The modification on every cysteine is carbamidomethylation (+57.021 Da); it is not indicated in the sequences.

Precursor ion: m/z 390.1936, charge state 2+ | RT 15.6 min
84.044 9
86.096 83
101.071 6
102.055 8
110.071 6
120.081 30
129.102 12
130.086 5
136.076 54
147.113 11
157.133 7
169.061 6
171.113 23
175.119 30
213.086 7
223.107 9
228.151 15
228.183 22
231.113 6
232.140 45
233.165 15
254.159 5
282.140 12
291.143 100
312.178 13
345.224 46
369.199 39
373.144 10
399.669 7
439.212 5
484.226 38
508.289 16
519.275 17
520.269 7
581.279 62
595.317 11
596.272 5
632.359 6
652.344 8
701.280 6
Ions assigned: 175.119 (y1 +R), 232.140 (y2 +G), 369.199 (y3 +H), 581.279 (y5 +DP), 291.143 (y5^2), 282.140 (y5-H2O^2), 171.113 (a2), 110.071 (imm(H))
Possible sequences:
1) TPDPHGR | 0.70
2) TPPDHGR | 0.15
3) none of these | 0.15
The peaks leave doubt about the order of one residue pair.
Observed mass: 778.373 Da

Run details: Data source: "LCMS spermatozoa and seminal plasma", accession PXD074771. Sample from Equus caballus. Proteins were proteolysed with trypsin. Recorded with HCD fragmentation (instrument: Q Exactive HF).